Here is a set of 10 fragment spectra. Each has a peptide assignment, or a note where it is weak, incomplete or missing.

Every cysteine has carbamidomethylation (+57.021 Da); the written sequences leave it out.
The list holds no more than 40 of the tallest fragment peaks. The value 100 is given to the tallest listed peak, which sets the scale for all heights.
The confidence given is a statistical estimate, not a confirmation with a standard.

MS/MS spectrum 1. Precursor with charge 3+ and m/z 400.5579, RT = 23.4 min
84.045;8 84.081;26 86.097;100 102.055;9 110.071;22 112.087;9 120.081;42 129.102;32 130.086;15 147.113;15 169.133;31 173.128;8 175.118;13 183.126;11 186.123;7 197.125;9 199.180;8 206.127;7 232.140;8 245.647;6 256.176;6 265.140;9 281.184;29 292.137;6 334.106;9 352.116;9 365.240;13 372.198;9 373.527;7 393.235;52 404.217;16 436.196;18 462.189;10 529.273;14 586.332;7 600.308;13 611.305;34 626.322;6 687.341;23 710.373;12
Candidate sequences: {"RVHPVSTM[+31.9898]IK": 0.85}
Modified residues: dioxidation on M8
Chemical formula: C51H90N16O15S
From protein: L-lactate dehydrogenase A chain (LDHA, P00338)
Peak labels: 84.081: imm. K-17, 86.097: imm. L/I, 110.071: imm. H, 112.087: imm. R-17, 120.081: b2-17^2+, 129.102: y1-18, 130.086: y1-17, 147.113: y1, 245.647: b4^2+, 256.176: b2, 334.106: internal-STM[+31.9898]-18, 352.116: internal-STM[+31.9898], 365.240: a3, 393.235: b3, 404.217: y7^2+, 611.305: y5, 710.373: y6

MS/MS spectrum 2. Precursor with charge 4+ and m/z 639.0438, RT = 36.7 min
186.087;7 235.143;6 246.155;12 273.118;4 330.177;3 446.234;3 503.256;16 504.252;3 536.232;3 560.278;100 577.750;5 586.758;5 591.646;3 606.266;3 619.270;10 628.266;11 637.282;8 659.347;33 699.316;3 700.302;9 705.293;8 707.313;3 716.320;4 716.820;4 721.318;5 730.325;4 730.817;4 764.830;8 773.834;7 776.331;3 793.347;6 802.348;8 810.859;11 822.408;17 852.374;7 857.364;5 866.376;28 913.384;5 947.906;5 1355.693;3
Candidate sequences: {"[+43.0058]-NNYRNAHSATTWSGQYVGGAEAR": 0.75}
Peak labels: 186.087: internal-NA, 246.155: y2, 273.118: internal-SGQ, 330.177: y7^2+, 446.234: y4, 503.256: y5, 504.252: y10^2+, 536.232: b9^2+, 560.278: y6, 577.750: b10-18^2+, 586.758: b10^2+, 628.266: b11-18^2+, 637.282: b11^2+, 659.347: y7, 705.293: b5, 721.318: b12-18^2+, 730.325: b12^2+, 764.830: b13-18^2+, 773.834: b13^2+, 776.331: b6, 793.347: b14-18^2+, 802.348: b14^2+, 822.408: y8, 857.364: b15-18^2+, 866.376: b15^2+, 913.384: b7, 947.906: b16^2+

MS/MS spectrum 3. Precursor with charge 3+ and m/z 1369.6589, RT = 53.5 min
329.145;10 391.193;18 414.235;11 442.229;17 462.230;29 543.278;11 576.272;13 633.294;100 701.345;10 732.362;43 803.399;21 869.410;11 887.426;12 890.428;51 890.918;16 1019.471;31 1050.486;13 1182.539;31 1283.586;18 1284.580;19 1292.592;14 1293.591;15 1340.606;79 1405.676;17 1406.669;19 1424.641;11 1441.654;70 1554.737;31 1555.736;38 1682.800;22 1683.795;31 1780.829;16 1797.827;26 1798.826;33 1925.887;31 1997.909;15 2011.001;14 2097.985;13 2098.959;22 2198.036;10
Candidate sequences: {"TATAGRSKSFNNHRPMDPEVIAQDIEATMNSALNELR, carrying a sodium ion in place of a proton (+21.982 Da) at an undetermined site": 0.40}
Peak labels: 890.428: y16-18^2+, 890.918: y16-17^2+, 1780.829: y16-17, 1797.827: y16, 1798.826: y16 iso1, 2097.985: b19

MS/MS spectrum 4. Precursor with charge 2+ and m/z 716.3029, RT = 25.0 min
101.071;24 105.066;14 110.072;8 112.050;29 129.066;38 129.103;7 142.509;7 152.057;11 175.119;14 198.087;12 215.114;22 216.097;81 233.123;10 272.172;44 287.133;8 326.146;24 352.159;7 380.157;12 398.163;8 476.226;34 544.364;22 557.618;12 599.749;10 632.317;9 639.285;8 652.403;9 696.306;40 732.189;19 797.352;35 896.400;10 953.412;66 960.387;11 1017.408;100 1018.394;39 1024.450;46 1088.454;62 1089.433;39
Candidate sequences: {"GASQAGM[+31.9898]TGYGM[+15.9949]PR": 0.90}
Modified residues: dioxidation on M7 and oxidation on M12
Chemical formula: C56H90N18O22S2
Peak labels: 101.071: a2, 129.066: b2, 175.119: y1, 198.087: b3-18, 216.097: b3, 272.172: y2, 287.133: internal-ASQ, 326.146: b4-18, 398.163: b5-17, 476.226: y4, 599.749: y11-18^2+, 632.317: y6-64, 639.285: y5, 696.306: y6, 797.352: y7, 953.412: y9-64, 960.387: y8, 1017.408: y9, 1024.450: y10-64, 1088.454: y10

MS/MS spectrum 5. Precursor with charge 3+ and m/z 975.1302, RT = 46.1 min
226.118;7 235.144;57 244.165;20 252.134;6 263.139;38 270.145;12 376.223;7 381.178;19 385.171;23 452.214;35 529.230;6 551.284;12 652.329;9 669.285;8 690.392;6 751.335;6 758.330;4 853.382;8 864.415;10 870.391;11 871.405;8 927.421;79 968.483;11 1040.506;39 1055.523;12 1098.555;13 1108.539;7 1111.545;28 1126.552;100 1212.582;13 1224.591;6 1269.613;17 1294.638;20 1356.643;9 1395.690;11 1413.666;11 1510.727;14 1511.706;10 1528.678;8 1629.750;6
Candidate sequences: {"YVLTGRYDSAPATDGSGTALGWT[+79.9663]VAWK": 0.85}
Modified residues: phosphorylation on T23
Chemical formula: C129H192N33O43P
From protein: Streptavidin (P22629)
Peak labels: 235.144: a2, 252.134: internal-PAT-18, 263.139: b2, 270.145: internal-PAT, 376.223: b3, 385.171: internal-PATD, 529.230: internal-PATDGS, 690.392: b6, 870.391: y6, 927.421: y7, 968.483: b8, 1040.506: y8, 1055.523: b9, 1098.555: a10, 1108.539: b10-18, 1111.545: y9, 1126.552: b10, 1212.582: y10, 1269.613: y11, 1294.638: b12, 1356.643: y12, 1395.690: b13, 1413.666: y13, 1510.727: b14, 1528.678: y14, 1629.750: y15

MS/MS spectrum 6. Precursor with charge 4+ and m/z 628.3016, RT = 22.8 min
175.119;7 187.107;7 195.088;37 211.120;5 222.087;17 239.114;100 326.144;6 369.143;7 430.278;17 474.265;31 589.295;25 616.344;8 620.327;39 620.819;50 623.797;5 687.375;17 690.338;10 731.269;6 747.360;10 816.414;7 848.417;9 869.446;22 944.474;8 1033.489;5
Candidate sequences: {"THSDVSSEQQHLKGQTGTN[+0.9840]GGNVK": 0.90}
Modified residues: deamidation on N19
Chemical formula: C101H164N34O41
From protein: Glucocorticoid receptor (NR3C1, P04150)
Peak labels: 187.107: internal-VS, 211.120: a2, 239.114: b2, 326.144: b3, 474.265: y5, 589.295: y6, 623.797: p-18^4+, 690.338: y7, 747.360: y8, 848.417: y9, 1033.489: y11

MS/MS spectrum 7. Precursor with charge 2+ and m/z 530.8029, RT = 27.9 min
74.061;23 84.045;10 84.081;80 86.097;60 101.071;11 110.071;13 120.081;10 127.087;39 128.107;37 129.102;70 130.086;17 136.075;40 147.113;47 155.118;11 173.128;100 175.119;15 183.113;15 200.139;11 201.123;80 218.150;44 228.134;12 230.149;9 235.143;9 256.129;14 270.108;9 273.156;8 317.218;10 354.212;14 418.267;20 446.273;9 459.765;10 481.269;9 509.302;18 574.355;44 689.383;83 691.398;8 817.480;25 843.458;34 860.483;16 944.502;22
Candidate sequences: {"VTK[+43.0058]DGVTVAK": 0.85}
Modified residues: carbamylation on K3
Chemical formula: C45H81N13O16
From protein: 60 kDa heat shock protein, mitochondrial (HSPD1, P10809)
Peak labels: 74.061: imm. T, 84.081: imm. K-17, 129.102: y1-18, 130.086: y1-17, 147.113: y1, 173.128: a2, 183.113: b2-18, 200.139: y2-18, 201.123: b2, 218.150: y2, 273.156: internal-TK[+43.0058], 317.218: y3, 354.212: b3-18, 418.267: y4, 481.269: y9^2+, 574.355: y6, 689.383: y7, 843.458: b8, 860.483: y8, 944.502: y9-17

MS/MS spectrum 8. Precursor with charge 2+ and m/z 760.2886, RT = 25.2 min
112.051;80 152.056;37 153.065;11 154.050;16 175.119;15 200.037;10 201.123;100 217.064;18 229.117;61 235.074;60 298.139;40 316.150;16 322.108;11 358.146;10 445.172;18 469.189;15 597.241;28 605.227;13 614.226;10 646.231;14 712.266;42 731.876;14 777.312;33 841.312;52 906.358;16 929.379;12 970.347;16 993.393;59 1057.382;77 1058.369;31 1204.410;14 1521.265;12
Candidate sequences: {"DLSM[+15.9949]SEEDQMM[+31.9898]R": 0.55, "DLSM[+15.9949]SEEDQM[+31.9898]MR": 0.35}
From protein: E3 ubiquitin-protein ligase HUWE1 (HUWE1, Q7Z6Z7)
Peak labels (best match): 175.119: y1, 201.123: a2, 217.064: internal-SM[+15.9949]-18, 229.117: b2, 235.074: internal-SM[+15.9949], 298.139: b3-18, 316.150: b3, 445.172: b4-18, 469.189: y3, 597.241: y4, 614.226: y10-64^2+, 646.231: y10^2+, 712.266: y5, 841.312: y6, 970.347: y7, 1057.382: y8, 1204.410: y9

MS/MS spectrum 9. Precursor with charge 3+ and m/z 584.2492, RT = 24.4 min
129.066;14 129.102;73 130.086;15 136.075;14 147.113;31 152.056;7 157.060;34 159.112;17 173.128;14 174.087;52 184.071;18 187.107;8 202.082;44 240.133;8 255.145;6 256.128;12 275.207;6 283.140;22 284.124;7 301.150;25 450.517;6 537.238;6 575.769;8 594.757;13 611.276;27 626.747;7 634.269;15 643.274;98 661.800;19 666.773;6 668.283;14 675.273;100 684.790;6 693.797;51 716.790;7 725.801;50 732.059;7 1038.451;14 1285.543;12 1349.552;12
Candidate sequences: {"NSVTPDM[+15.9949]M[+31.9898]EEMYKK": 0.15, "NSVTPDMM[+15.9949]EEM[+31.9898]YKK": 0.15, "NSVTPDM[+15.9949]MEEM[+31.9898]YKK": 0.10}
Peak labels (best match): 129.102: y1-18, 130.086: y1-17, 136.075: imm. Y, 147.113: y1, 159.112: internal-SV-28, 174.087: a2, 184.071: b2-18, 187.107: internal-SV, 202.082: b2, 275.207: y2, 283.140: b3-18, 284.124: b3-17, 301.150: b3, 626.747: y9^2+, 643.274: y10-64^2+, 675.273: y10^2+, 693.797: y11-64^2+, 716.790: y11-18^2+, 725.801: y11^2+, 1285.543: y10-64, 1349.552: y10

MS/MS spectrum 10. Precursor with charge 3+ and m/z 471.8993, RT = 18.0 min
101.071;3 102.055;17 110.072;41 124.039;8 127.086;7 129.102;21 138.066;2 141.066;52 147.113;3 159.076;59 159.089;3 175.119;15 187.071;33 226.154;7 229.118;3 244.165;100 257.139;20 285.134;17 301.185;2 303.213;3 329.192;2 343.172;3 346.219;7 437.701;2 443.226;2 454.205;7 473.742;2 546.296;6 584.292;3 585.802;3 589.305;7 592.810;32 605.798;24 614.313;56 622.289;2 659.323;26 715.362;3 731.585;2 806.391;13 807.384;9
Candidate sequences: {"GEGERPAQNEK[+43.0058]R": 0.90}
Modified residues: carbamylation on K11
Chemical formula: C55H92N22O22
From protein: Heterogeneous nuclear ribonucleoprotein M (HNRNPM, P52272)
Peak labels: 101.071: imm. Q, 102.055: imm. E, 159.076: a2, 175.119: y1, 187.071: b2, 329.192: y2-17, 343.172: internal-GER, 346.219: y2, 443.226: y7^2+, 585.802: y9^2+, 589.305: y4, 605.798: y10-17^2+, 614.313: y10^2+

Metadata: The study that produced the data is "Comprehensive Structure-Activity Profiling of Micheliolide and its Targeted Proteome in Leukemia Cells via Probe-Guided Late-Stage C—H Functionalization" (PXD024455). Sample source (organism): Homo sapiens. Sample conditions: strain: M9-ENL1; material: cell lysate; extract: neutravidin pull-down with biotinylated micheliolide probe. Proteins were proteolysed with trypsin. Recorded with HCD fragmentation (instrument: Q Exactive Plus).